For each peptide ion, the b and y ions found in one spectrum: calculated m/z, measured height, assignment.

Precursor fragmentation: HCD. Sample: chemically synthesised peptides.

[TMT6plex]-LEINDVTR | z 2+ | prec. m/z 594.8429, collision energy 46
175.119 81 y1
276.167 12 y2
343.254 34 b1
375.235 67 y3
472.297 100 b2
490.262 8 y4
585.381 35 b3
604.305 6 y5
699.424 24 b4
717.389 17 y6
814.451 77 b5
846.432 9 y7

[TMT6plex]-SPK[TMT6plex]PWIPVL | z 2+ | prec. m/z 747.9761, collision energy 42
231.170 9 y2
317.202 23 b1
328.223 13 y3
434.786 6 b4 2+
441.307 1 y4
527.826 100 b5 2+
584.368 34 b6 2+
632.895 2 b7 2+
682.429 2 b8 2+
771.513 15 b3
1054.645 8 b5
1167.729 3 b6

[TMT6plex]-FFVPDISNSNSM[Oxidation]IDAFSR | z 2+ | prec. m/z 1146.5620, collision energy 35
175.119 8 y1
262.151 3 y2
377.239 49 b1
409.219 3 y3
480.257 61 y4
524.307 100 b2
595.283 4 y5
623.375 80 b3
708.367 3 y6
835.455 27 b5
948.539 7 b6
1035.571 4 b7
1149.614 3 b8
1236.646 2 b9
1344.585 2 y12
1350.689 2 b10
1437.721 2 b11
1457.669 3 y13
1669.749 9 y15

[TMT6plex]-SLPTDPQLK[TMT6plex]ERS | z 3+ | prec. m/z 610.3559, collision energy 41
262.151 4 y2
317.202 21 b1
391.194 1 y3
430.286 26 b2
495.301 2 y6 2+
543.827 100 y7 2+
628.387 4 b4
700.391 6 y10 2+
743.414 45 b5
748.451 2 y4
756.933 1 y11 2+
861.536 2 y5
989.594 2 y6
1086.647 7 y7
1399.774 1 y10

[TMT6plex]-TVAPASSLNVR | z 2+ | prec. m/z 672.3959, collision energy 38
175.119 68 y1
274.187 12 y2
331.218 100 b1
388.230 6 y3
430.286 82 b2
501.323 96 b3
588.346 5 y5
598.376 3 b4
669.413 15 b5
675.378 6 y6
746.416 5 y7
756.445 10 b6
843.468 72 y8
914.505 29 y9
956.561 4 b8
1013.574 24 y10
1070.604 9 b9
1169.673 8 b10

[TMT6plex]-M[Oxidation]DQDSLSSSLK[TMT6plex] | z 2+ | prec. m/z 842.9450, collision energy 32
376.276 65 y1
377.206 16 b1
489.360 20 y2
492.233 28 b2
576.392 25 y3
620.291 6 b3
663.424 27 y4
735.318 33 b4
750.456 45 y5
822.350 8 b5
863.540 19 y6
935.434 9 b6
950.572 100 y7
1022.466 6 b7
1065.599 17 y8
1109.498 3 b8
1193.657 50 y9
1196.530 6 b9
1308.684 24 y10

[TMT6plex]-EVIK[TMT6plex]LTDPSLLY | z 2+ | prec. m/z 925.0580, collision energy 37
295.165 1 y2
359.213 6 b1
458.281 6 b2
571.365 5 b3
571.881 5 b6 2+
592.334 1 y5
629.395 100 b7 2+
677.921 3 b8 2+
721.437 22 b9 2+
777.979 10 b10 2+
834.521 4 b11 2+
928.623 4 b4
1041.707 2 b5
1142.755 1 b6
1257.782 8 b7

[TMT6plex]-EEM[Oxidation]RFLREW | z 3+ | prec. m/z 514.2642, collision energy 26
205.097 7 y1
334.140 2 y2
359.213 8 b1
375.700 2 y5 2+
396.200 5 b4 2+
453.751 4 y6 2+
488.255 100 b2
490.241 8 y3
526.276 4 b6 2+
527.269 76 y7 2+
591.790 7 y8 2+
603.325 11 y4
668.848 3 b8 2+
750.393 16 y5

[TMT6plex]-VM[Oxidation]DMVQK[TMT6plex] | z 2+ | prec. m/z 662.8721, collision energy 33
329.239 75 b1
376.276 58 y1
476.274 11 b2
504.334 40 y2
591.301 67 b3
603.403 25 y3
722.341 8 b4
734.443 100 y4
821.410 15 b5
849.470 20 y5
949.468 11 b6
996.506 21 y6

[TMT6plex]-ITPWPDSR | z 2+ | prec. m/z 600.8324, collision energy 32
175.119 7 y1
262.151 100 y2
343.254 16 b1
444.302 25 b2
474.231 3 y4
727.434 15 b4
757.363 11 y6
858.410 11 y7
939.514 43 b6
1026.546 2 b7

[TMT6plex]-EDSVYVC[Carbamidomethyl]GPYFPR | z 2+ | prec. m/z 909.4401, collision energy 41
175.119 30 y1
272.172 40 y2
359.213 38 b1
419.240 11 y3
474.240 97 b2
561.272 76 b3
582.303 3 y4
660.340 99 b4
679.356 13 y5
736.378 22 y6
823.404 100 b5
896.408 14 y7
922.472 34 b6
995.477 10 y8
1082.503 13 b7
1139.524 22 b8
1158.540 18 y9
1257.609 11 y10
1344.641 33 y11
1459.667 11 y12
1643.761 3 b12

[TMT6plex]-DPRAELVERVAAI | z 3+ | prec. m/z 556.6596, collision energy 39
132.102 2 y1
203.139 2 y2
345.197 100 b1
505.795 1 b7 2+
529.346 2 y5
570.317 3 b8 2+
613.864 1 y11 2+
658.388 2 y6
662.391 69 y12 2+
757.457 3 y7
870.541 3 y8
999.583 1 y9
1070.620 4 y10

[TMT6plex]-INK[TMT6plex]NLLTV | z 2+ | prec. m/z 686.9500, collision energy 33
219.134 4 y2
343.254 10 b1
457.297 4 b2
464.803 15 b4 2+
521.345 58 b5 2+
577.887 100 b6 2+
628.411 55 b7 2+
916.603 1 y6
1030.646 5 y7
1041.682 1 b5
1154.766 1 b6

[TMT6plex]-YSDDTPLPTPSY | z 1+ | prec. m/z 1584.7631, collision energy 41
182.081 2 y1
269.113 9 y2
366.166 16 y3
393.234 21 b1
467.214 1 y4
480.266 11 b2
595.292 38 b3
710.319 100 b4
811.367 14 b5
908.420 8 b6
1021.504 4 b7